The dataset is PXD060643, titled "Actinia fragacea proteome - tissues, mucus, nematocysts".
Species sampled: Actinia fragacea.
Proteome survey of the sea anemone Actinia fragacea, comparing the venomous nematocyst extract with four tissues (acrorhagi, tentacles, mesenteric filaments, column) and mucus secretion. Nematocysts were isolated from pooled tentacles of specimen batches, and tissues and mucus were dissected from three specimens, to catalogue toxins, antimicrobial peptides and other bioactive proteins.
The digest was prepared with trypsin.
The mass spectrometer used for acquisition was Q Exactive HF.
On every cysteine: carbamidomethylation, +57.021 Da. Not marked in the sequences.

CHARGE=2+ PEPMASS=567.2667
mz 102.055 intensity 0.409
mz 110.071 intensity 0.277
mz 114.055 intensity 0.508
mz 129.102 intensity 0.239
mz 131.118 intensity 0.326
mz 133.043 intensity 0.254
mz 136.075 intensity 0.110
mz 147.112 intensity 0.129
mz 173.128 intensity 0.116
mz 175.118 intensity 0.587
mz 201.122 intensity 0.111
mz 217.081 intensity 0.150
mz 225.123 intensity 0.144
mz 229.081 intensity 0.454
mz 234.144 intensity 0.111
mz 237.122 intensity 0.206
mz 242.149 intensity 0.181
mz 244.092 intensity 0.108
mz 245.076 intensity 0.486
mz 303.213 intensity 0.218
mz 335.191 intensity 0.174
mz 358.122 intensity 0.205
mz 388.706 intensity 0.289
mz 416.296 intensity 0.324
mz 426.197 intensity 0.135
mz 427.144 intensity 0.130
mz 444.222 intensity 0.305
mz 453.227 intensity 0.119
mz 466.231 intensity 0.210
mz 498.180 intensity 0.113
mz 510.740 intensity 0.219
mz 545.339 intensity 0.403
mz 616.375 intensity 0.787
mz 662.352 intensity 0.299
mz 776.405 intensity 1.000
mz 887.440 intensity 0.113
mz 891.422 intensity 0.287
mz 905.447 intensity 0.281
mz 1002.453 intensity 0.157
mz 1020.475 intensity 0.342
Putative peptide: (ac)-ADECAELKR [0.99]
Formula: C45H76N14O18S
Precursor mass error: +0.5 ppm
Intensity explained: 68%
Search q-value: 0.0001
Neutral mass: 1132.519 Da
Order not fixed by the main ion series: none
Annotated peaks:
mz 102.055 intensity 0.409 Imm-E
mz 110.071 intensity 0.277 n/a
mz 114.055 intensity 0.508 b1
mz 129.102 intensity 0.239 n/a
mz 131.118 intensity 0.326 n/a
mz 133.043 intensity 0.254 Imm-C(cam)
mz 136.075 intensity 0.110 n/a
mz 147.112 intensity 0.129 n/a
mz 173.128 intensity 0.116 n/a
mz 175.118 intensity 0.587 y1
mz 201.122 intensity 0.111 n/a
mz 217.081 intensity 0.150 int. DE-CO
mz 225.123 intensity 0.144 n/a
mz 229.081 intensity 0.454 b2
mz 234.144 intensity 0.111 n/a
mz 237.122 intensity 0.206 n/a
mz 242.149 intensity 0.181 n/a
mz 244.092 intensity 0.108 n/a
mz 245.076 intensity 0.486 int. DE
mz 303.213 intensity 0.218 y2
mz 335.191 intensity 0.174 n/a
mz 358.122 intensity 0.205 b3
mz 388.706 intensity 0.289 y6²⁺
mz 416.296 intensity 0.324 y3
mz 426.197 intensity 0.135 n/a
mz 427.144 intensity 0.130 n/a
mz 444.222 intensity 0.305 y7-H2O²⁺
mz 453.227 intensity 0.119 y7²⁺
mz 466.231 intensity 0.210 n/a
mz 498.180 intensity 0.113 n/a
mz 510.740 intensity 0.219 y8²⁺
mz 545.339 intensity 0.403 y4
mz 616.375 intensity 0.787 y5
mz 662.352 intensity 0.299 n/a
mz 776.405 intensity 1.000 y6
mz 887.440 intensity 0.113 y7-H2O
mz 891.422 intensity 0.287 n/a
mz 905.447 intensity 0.281 y7
mz 1002.453 intensity 0.157 n/a
mz 1020.475 intensity 0.342 y8